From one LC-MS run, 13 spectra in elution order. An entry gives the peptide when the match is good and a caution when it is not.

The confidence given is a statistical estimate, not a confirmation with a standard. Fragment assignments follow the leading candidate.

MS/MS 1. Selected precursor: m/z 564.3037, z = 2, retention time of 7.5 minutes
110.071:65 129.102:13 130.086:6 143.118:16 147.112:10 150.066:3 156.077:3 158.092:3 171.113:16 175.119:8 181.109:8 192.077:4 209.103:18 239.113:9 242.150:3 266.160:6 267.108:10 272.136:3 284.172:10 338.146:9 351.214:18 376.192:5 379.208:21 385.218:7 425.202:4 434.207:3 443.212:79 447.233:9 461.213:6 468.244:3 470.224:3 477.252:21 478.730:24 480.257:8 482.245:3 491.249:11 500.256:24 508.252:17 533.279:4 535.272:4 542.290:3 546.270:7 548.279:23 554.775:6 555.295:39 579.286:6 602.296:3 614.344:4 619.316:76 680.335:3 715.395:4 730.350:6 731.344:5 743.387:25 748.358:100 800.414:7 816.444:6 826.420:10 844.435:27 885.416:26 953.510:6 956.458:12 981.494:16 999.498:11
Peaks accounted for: 147.11 -> y1 +K, 284.17 -> y2 +H, 385.22 -> y3 +T, 614.34 -> b5, 743.39 -> b6 +E, 844.44 -> b7 +T, 981.49 -> b8 +H, 491.25 -> b8^2, 129.10 -> y1-18, 130.09 -> y1-17, 266.16 -> y2-18, 826.42 -> b7-18, 482.25 -> b8-18^2, 715.40 -> a6, 816.44 -> a7, 555.30 -> precursor-18^2, 110.07 -> immonium H
Peptide candidates:
  INRVMETHK (prob. 99%)
Further peaks fit a co-eluting peptide: GLAHEATASNR (2+), giving 171.11 -> b2, 175.12 -> y1, 242.15 -> b3, 376.19 -> y3, 379.21 -> b4, 447.23 -> y4, 508.25 -> b5, 548.28 -> y5, 579.29 -> b6, 619.32 -> y6, 680.34 -> b7, 748.36 -> y7, 885.42 -> y8, 956.46 -> y9

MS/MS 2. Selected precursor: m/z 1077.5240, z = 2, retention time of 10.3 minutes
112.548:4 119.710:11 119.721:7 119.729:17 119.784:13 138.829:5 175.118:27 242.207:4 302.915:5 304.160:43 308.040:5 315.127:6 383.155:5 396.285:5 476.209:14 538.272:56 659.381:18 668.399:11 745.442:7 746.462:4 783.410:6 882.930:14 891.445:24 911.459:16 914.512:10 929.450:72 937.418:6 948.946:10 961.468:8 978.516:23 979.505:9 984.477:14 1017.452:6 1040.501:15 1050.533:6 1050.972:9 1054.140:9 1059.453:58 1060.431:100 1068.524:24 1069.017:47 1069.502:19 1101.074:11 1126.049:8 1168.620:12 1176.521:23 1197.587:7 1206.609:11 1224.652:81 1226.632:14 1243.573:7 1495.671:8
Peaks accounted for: 175.12 -> y1 +R, 659.38 -> y5, 911.46 -> y7 +HD, 1040.50 -> y8 +E, 1168.62 -> y9 +K, 891.45 -> y14^2, 948.95 -> y15^2 +D, 984.48 -> y16^2 +A, 1243.57 -> b11, 1495.67 -> b13 +HD, 882.93 -> y14-17^2, 1068.52 -> precursor-18^2, 1069.02 -> precursor-17^2, 315.13 -> internal ADQ
Peptide candidates:
  SVADQQEEVKEHDQKIDR (prob. 90%)

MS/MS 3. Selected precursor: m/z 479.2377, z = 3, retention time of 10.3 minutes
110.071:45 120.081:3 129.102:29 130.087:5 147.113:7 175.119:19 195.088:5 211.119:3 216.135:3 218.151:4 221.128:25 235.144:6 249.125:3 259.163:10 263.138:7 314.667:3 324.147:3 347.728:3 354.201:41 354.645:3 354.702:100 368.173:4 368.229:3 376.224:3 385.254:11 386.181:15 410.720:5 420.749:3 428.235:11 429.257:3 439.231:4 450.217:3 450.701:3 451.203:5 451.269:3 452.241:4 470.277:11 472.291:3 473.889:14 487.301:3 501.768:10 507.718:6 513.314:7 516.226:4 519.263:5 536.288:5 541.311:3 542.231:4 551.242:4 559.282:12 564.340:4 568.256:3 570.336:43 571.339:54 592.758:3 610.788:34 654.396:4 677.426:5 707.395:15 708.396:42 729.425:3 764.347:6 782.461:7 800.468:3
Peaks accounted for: 175.12 -> y1 +R, 259.16 -> y4^2 +VRS, 501.77 -> y9^2, 559.28 -> y10^2 +D, 610.79 -> y11^2 +C, 216.14 -> b2 +SK
Peptide candidates:
  SKCDAVAEDVRSR (prob. 90%)
Further peaks fit a co-eluting peptide: TFHGQPLR (2+), giving 249.13 -> b2, 385.25 -> y3, 386.18 -> b3, 513.31 -> y4, 570.34 -> y5, 707.40 -> y6

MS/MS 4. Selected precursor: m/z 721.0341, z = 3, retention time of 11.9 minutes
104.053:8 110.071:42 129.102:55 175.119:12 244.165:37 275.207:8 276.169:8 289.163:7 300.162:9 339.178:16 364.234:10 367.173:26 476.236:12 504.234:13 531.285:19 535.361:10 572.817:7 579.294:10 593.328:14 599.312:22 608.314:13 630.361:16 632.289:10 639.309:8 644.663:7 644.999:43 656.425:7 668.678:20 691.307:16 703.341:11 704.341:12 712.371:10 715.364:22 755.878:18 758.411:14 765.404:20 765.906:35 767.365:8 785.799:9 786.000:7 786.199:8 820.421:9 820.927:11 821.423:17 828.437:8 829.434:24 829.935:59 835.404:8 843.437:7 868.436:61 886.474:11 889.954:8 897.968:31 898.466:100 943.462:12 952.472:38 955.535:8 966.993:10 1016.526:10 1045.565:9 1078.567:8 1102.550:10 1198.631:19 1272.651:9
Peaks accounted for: 175.12 -> y1 +R, 276.17 -> y2 +T, 1272.65 -> y10, 765.40 -> y13^2 +GLS, 829.43 -> y14^2 +Q, 897.97 -> y15^2 +H, 644.66 -> y16^3 +H, 367.17 -> b4, 504.23 -> b5 +H, 632.29 -> b6 +Q, 943.46 -> b17^2, 820.42 -> y14-18^2, 820.93 -> y14-17^2, 339.18 -> a4, 476.24 -> a5, 715.36 -> precursor-17^3, 110.07 -> immonium H, 765.91 -> y13^2 13C, 821.42 -> y14-17^2 13C
Peptide candidates:
  SAAHHQGLSEQQVLENRTR (prob. 90%)

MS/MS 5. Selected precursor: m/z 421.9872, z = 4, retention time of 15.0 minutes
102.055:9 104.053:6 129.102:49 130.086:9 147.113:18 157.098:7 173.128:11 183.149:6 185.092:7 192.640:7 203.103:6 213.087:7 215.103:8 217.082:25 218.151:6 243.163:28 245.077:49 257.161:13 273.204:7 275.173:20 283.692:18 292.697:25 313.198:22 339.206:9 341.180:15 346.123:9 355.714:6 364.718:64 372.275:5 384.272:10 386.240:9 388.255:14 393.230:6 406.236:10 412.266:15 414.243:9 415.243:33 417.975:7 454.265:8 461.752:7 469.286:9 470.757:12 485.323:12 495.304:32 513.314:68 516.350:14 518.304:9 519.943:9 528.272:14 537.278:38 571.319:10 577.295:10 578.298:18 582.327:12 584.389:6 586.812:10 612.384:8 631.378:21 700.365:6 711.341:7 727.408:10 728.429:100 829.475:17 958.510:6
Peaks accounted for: 147.11 -> y1 +K, 218.15 -> y2 +A, 275.17 -> y3 +G, 388.26 -> y4 +I, 516.35 -> y5 +K, 631.38 -> y6 +D, 728.43 -> y7 +P, 364.72 -> y7^2, 829.48 -> y8 +T, 415.24 -> y8^2, 537.28 -> y10^2 +DE, 586.81 -> y11^2 +V, 157.10 -> b2 +GV, 313.20 -> b3 +R, 412.27 -> b4 +V, 513.31 -> b5 +T, 257.16 -> b5^2, 612.38 -> b6 +V, 727.41 -> b7 +D, 130.09 -> y1-17, 355.71 -> y7-18^2, 406.24 -> y8-18^2, 470.76 -> y9-18^2, 528.27 -> y10-18^2, 578.30 -> y11-17^2, 495.30 -> b5-18, 129.10 -> a2, 384.27 -> a4, 485.32 -> a5, 584.39 -> a6, 185.09 -> internal PD-28, 213.09 -> internal PD, 215.10 -> internal VD, 217.08 -> internal DE-28, 245.08 -> internal DE, 341.18 -> internal PDK, 346.12 -> internal DET, 454.27 -> internal PDKI, 582.33 -> internal PDKIGA, 102.06 -> immonium E
Peptide candidates:
  GVRVTVDETPDKIGAK (prob. 99%)

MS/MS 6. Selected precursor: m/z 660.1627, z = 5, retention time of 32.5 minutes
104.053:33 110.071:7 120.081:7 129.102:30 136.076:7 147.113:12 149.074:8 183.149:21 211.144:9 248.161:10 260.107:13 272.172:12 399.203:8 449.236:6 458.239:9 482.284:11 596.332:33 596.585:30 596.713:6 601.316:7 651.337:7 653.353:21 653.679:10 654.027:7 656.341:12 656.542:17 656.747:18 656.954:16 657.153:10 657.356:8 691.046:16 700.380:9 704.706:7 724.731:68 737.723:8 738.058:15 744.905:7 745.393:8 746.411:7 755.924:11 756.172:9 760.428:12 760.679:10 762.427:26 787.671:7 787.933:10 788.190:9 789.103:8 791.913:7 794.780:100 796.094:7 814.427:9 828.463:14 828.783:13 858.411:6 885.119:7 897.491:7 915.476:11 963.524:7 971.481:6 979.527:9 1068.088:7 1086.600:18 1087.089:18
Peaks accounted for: 147.11 -> y1 +K, 248.16 -> y2 +T, 482.28 -> y8^2, 979.53 -> y17^2, 653.35 -> y17^3, 691.05 -> y18^3 +I, 1086.60 -> y19^2 +T, 724.73 -> y19^3, 762.43 -> y20^3 +I, 794.78 -> y21^3 +P, 828.46 -> y22^3 +T, 260.11 -> b2 +MQ, 601.32 -> b5 +KVN, 700.38 -> b6 +V, 814.43 -> b7 +N, 915.48 -> b8 +T, 458.24 -> b8^2, 129.10 -> y1-18, 744.91 -> y13-18^2, 745.39 -> y13-17^2, 399.20 -> b7-17^2, 449.24 -> b8-18^2, 656.75 -> precursor-17^5, 183.15 -> internal PI-28, 211.14 -> internal PI, 104.05 -> immonium M, 110.07 -> immonium H, 120.08 -> immonium F, 656.95 -> precursor-17^5 13C, 657.15 -> precursor-17^5 13C2, 657.36 -> precursor-17^5 13C3
Peptide candidates:
  MQKVNVNTPITITGRHVEVTDAIREFVTK (prob. 90%)

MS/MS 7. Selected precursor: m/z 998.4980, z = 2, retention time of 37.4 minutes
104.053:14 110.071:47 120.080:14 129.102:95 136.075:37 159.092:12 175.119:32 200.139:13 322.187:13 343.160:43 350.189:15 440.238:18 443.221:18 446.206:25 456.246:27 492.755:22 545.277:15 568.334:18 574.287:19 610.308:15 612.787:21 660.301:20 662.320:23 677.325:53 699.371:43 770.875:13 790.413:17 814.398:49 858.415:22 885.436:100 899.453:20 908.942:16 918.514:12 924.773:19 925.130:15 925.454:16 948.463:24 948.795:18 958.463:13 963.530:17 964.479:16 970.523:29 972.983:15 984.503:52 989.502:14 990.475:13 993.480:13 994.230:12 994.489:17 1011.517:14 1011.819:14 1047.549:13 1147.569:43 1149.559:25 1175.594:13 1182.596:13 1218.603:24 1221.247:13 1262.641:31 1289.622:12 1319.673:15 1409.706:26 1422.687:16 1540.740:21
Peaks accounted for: 175.12 -> y1 +R, 322.19 -> y2 +F, 677.33 -> y5 +PEE, 790.41 -> y6 +L, 918.51 -> y7 +K, 1047.55 -> y8 +E, 1175.59 -> y9 +Q, 1262.64 -> y10 +S, 1409.71 -> y11 +F, 1540.74 -> y12 +M, 770.88 -> y12^2, 343.16 -> b3 +DLN, 456.25 -> b4 +I, 1319.67 -> b11, 660.30 -> y5-17, 989.50 -> precursor-18^2, 104.05 -> immonium M, 120.08 -> immonium F
Peptide candidates:
  DLNIMFSQEKLPEEFR (prob. 99%)
Further peaks fit a co-eluting peptide: MAKDVDNALHEVIQTWGHKTPEEAAAYVADMKQHR (4+), giving 440.24 -> y3, 446.21 -> b4, 545.28 -> b5, 568.33 -> y4, 699.37 -> y5, 814.40 -> y6, 885.44 -> y7, 958.46 -> b9, 984.50 -> y8, 1147.57 -> y9, 1218.60 -> y10

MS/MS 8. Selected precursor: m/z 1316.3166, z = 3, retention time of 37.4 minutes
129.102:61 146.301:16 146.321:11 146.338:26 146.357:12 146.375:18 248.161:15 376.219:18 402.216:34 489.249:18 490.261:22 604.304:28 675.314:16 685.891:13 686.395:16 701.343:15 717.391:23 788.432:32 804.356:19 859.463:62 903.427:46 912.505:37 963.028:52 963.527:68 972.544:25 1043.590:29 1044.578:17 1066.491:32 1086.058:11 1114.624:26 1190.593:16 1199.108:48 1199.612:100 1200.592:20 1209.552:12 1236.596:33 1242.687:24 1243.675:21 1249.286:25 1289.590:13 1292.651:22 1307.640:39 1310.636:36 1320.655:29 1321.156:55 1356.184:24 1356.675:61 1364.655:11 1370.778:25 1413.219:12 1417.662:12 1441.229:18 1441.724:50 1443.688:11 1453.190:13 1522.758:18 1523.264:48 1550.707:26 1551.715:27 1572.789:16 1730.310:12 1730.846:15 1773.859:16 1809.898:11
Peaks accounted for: 248.16 -> y2 +TK, 376.22 -> y4 +GA, 490.26 -> y5 +N, 604.30 -> y6 +N, 717.39 -> y7 +L, 788.43 -> y8 +A, 859.46 -> y9 +A, 972.54 -> y10 +I, 1043.59 -> y11 +A, 1114.62 -> y12 +A, 1242.69 -> y13 +Q, 1370.78 -> y14 +K, 685.89 -> y14^2, 912.51 -> y18^2, 963.03 -> y19^2 +T, 1086.06 -> y21^2 +MD, 1199.11 -> y23^2 +PE, 1320.66 -> y26^2 +GGE, 1356.18 -> y27^2 +A, 1441.23 -> y29^2 +GL, 1522.76 -> y30^2 +Y, 402.22 -> b4, 489.25 -> b5 +S, 675.31 -> b7 +GE, 804.36 -> b8 +E, 903.43 -> b9 +V, 1066.49 -> b10 +Y, 1236.60 -> b12 +GL, 1307.64 -> b13 +A, 1364.66 -> b14 +G, 1550.71 -> b16 +GE, 129.10 -> y1-18, 1190.59 -> y23-17^2, 1443.69 -> b28-18^2, 1310.64 -> precursor-17^3, 686.40 -> y14^2 13C, 963.53 -> y19^2 13C, 1199.61 -> y23^2 13C, 1321.16 -> y26^2 13C, 1356.68 -> y27^2 13C, 1441.72 -> y29^2 13C, 1523.26 -> y30^2 13C, 1551.72 -> b16 13C
Peptide candidates:
  AMKASGEEVYGLAGGEPEMDTPENIKQAAIAALNNGATK (prob. 99%)

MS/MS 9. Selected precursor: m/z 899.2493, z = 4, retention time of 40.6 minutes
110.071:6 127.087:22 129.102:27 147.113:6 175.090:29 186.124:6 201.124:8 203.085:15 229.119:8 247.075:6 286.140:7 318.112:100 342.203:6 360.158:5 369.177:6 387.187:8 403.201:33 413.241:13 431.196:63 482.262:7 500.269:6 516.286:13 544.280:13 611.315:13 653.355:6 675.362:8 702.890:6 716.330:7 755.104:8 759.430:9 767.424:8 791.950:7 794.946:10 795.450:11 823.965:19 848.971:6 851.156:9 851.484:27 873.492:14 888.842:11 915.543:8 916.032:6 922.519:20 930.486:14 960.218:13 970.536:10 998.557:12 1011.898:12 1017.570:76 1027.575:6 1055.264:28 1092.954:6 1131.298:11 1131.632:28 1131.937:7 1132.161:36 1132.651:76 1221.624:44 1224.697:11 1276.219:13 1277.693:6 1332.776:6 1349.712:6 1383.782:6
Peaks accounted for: 147.11 -> y1 +K, 930.49 -> y9, 1221.62 -> y12 +PGH, 611.32 -> y12^2, 1349.71 -> y13 +K, 675.36 -> y13^2, 767.42 -> y15^2 +AI, 823.97 -> y16^2 +I, 873.49 -> y17^2 +V, 970.54 -> y19^2 +GH, 1132.16 -> y22^2 +PIL, 755.10 -> y22^3, 1224.70 -> y24^2 +GK, 1276.22 -> y25^2 +C, 851.16 -> y25^3, 922.52 -> y27^3 +TL, 960.22 -> y28^3 +L, 998.56 -> y29^3 +D, 1017.57 -> y30^3 +G, 1055.26 -> y31^3 +I, 1092.95 -> y32^3 +L, 1131.30 -> y33^3 +D, 203.09 -> b2 +AM, 318.11 -> b3 +D, 431.20 -> b4 +L, 544.28 -> b5 +I, 716.33 -> b7 +GD, 1011.90 -> b30^3, 129.10 -> y1-18, 201.12 -> y2-17, 175.09 -> a2, 403.20 -> a4, 516.29 -> a5, 186.12 -> internal GK, 229.12 -> internal DL, 247.08 -> internal MD, 286.14 -> internal IGD, 342.20 -> internal DLI, 360.16 -> internal MDL, 387.19 -> internal GDLT, 110.07 -> immonium H, 851.48 -> y25^3 13C, 1131.63 -> y33^3 13C
Peptide candidates:
  AMDLIGDLTLCGKPILGHVIAIKPGHGPNTELTAK (prob. 99%)

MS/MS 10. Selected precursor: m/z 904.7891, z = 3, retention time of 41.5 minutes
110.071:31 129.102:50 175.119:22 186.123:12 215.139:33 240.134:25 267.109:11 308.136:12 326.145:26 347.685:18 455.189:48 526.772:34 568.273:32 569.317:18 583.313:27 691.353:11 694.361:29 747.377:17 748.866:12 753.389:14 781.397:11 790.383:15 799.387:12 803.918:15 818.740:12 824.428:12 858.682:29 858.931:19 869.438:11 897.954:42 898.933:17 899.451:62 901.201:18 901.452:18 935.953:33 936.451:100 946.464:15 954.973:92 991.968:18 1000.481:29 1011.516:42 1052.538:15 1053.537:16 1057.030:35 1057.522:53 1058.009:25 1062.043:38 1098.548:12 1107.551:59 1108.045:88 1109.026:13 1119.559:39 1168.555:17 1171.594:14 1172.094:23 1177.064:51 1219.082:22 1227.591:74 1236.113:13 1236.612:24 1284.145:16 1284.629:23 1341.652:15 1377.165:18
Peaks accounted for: 175.12 -> y1 +R, 935.95 -> y16^2, 1098.55 -> y19-17^2, 583.31 -> b5-18, 215.14 -> a2
Peptide candidates:
  EIEKTLQPWMSVFYDETGAVGRR (prob. 60%)
Further peaks fit a co-eluting peptide: TSHEIGKIADITDDTLNGMIKQEWLDSFRER (4+), giving 326.15 -> b3, 455.19 -> b4, 568.27 -> b5, 694.36 -> y5, 753.39 -> b7, 1052.54 -> b10

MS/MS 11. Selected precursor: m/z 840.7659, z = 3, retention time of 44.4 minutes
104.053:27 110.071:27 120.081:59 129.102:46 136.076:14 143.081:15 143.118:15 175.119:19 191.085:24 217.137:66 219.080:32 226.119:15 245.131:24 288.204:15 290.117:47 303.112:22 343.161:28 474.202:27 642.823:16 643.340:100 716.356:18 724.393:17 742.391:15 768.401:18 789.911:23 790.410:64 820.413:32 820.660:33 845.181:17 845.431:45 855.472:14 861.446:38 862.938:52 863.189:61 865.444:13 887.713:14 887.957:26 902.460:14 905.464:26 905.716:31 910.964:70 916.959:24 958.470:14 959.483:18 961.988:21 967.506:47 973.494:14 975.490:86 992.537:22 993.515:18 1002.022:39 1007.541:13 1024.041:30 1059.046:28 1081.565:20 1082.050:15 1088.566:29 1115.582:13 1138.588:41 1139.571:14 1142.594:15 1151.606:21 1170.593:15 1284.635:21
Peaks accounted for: 742.39 -> y6, 855.47 -> y7 +L, 992.54 -> y8 +H, 724.39 -> y13^2, 789.91 -> y14^2 +M, 910.96 -> y16^2 +NQ, 967.51 -> y17^2 +I, 1024.04 -> y18^2 +L, 1081.57 -> y19^2 +D, 1138.59 -> y20^2 +N, 245.13 -> b2 +MI, 474.20 -> b4 +ND, 129.10 -> y1-18, 845.43 -> y15-17^2, 902.46 -> y16-17^2, 217.14 -> a2, 343.16 -> internal IND, 104.05 -> immonium M, 110.07 -> immonium H
Peptide candidates:
  MINDLINQMVEAGVHLGH[Oxidation]QTRK (prob. 85%)
Further peaks fit a co-eluting peptide: SMALNPDRATLNFLNAFPEEIR (3+), giving 175.12 -> y1, 219.08 -> b2, 288.20 -> y2, 290.12 -> b3, 643.34 -> y5, 790.41 -> y6, 861.45 -> y7, 975.49 -> y8, 1088.57 -> y9, 1170.59 -> b11, 1284.64 -> b12

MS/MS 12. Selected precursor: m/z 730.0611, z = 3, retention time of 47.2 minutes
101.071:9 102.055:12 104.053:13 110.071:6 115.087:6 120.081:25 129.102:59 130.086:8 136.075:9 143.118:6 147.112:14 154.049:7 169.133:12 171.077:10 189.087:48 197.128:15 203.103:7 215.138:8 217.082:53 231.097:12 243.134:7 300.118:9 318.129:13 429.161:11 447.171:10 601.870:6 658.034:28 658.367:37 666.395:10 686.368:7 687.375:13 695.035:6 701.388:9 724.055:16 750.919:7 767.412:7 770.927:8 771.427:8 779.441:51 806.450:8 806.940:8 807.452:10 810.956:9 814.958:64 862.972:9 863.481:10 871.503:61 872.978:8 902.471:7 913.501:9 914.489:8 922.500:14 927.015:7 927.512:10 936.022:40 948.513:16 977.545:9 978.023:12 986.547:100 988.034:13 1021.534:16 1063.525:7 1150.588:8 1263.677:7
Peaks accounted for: 147.11 -> y1 +K, 601.87 -> y10^2, 666.40 -> y11^2 +E, 779.44 -> y13^2 +PE, 814.96 -> y14^2 +A, 871.50 -> y15^2 +L, 936.02 -> y16^2 +E, 986.55 -> y17^2 +T, 658.03 -> y17^3, 217.08 -> b2 +SE, 318.13 -> b3 +T, 447.17 -> b4 +E, 1021.53 -> b18^2, 129.10 -> y1-18, 130.09 -> y1-17, 770.93 -> y13-17^2, 806.45 -> y14-17^2, 927.02 -> y16-18^2, 927.51 -> y16-17^2, 977.55 -> y17-18^2, 300.12 -> b3-18, 429.16 -> b4-18, 189.09 -> a2, 724.06 -> precursor-18^3, 203.10 -> internal ET-28, 215.14 -> internal EL-28, 231.10 -> internal ET, 243.13 -> internal EL, 102.06 -> immonium E, 120.08 -> immonium F, 658.37 -> y17^3 13C, 771.43 -> y13-17^2 13C
Peptide candidates:
  SETELAPEERLLRAIFGEK (prob. 90%)

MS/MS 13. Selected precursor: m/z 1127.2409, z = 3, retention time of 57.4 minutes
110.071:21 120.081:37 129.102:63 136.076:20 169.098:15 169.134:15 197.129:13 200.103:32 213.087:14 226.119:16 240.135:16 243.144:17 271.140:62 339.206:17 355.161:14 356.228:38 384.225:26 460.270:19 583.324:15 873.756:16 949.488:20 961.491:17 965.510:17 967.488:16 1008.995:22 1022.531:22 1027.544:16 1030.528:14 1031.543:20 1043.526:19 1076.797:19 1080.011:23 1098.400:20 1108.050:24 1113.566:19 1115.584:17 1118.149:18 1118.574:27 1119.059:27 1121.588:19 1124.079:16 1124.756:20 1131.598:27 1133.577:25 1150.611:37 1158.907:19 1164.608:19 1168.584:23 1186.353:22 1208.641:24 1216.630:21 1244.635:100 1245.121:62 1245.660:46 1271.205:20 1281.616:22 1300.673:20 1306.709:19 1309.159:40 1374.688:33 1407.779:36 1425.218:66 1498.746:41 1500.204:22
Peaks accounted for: 1131.60 -> y11, 1150.61 -> y22^2, 1244.64 -> y24^2 +GM, 1309.16 -> y25^2 +E, 1374.69 -> y26^2 +M, 1425.22 -> y27^2 +T, 1498.75 -> y28^2 +F, 200.10 -> b3 +GAA, 271.14 -> b4 +A, 384.23 -> b5 +L, 1300.67 -> y25-17^2, 243.14 -> a4, 356.23 -> a5, 110.07 -> immonium H, 120.08 -> immonium F, 136.08 -> immonium Y
Peptide candidates:
  GAAALFTMEGMAQTAALISHYLGNASLLLNACR (prob. 90%)

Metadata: The sample is from Akkermansia muciniphila ATCC BAA-835. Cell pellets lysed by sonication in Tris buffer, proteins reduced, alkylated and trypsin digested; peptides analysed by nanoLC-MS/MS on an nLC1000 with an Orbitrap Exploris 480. The protease used was trypsin. For these measurements the instrument was Orbitrap Exploris 480 and fragmentation was done by HCD.